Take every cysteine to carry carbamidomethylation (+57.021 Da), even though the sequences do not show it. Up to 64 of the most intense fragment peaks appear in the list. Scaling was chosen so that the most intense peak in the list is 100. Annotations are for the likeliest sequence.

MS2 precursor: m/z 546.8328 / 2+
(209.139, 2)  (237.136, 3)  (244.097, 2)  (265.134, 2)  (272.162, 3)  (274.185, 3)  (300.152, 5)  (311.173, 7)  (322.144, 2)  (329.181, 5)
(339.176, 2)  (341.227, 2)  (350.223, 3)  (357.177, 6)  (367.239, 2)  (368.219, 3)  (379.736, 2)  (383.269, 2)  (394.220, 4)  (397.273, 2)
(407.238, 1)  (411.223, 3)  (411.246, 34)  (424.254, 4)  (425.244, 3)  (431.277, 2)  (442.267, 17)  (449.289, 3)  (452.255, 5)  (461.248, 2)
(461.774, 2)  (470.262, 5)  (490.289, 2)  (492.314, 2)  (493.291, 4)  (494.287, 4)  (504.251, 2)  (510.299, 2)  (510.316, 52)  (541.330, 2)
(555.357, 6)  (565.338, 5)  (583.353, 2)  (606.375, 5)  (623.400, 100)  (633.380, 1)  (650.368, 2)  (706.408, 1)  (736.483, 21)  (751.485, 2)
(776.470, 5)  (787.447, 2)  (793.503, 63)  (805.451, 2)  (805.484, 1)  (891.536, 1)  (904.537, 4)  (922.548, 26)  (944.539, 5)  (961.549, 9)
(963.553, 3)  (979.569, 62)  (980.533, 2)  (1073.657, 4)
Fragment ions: 274.185 y2 +VR, 411.246 y3 +H, 510.316 y4 +V, 623.400 y5 +L, 736.483 y6 +I, 793.503 y7 +G, 922.548 y8 +E, 461.774 y8^2, 979.569 y9 +G, 490.289 y9^2, 300.152 b3 +LGE, 357.177 b4 +G, 470.262 b5 +I, 394.220 y3-17, 493.291 y4-17, 606.375 y5-17, 776.470 y7-17, 904.537 y8-18, 961.549 y9-18, 452.255 b5-18, 565.338 b6-18, 272.162 a3, 329.181 a4, 442.267 a5, 209.139 internal-VH-28, 237.136 internal-VH, 383.269 internal-GILV, 449.289 internal-LVHV
Potential peptides:
  LGEGILVHVR [99%]
PTMs: none
Calculated mass: 1091.6451 Da
Precursor error: +5.4 ppm
Bond coverage: 8 of 9
Order not shown by the fragments: V9-R10

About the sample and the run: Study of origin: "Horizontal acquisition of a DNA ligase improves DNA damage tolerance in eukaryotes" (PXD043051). Sample: Adineta vaga. The sample: material: whole animal soluble protein extract. Digestion enzyme: trypsin. Acquisition instrument: timsTOF Pro.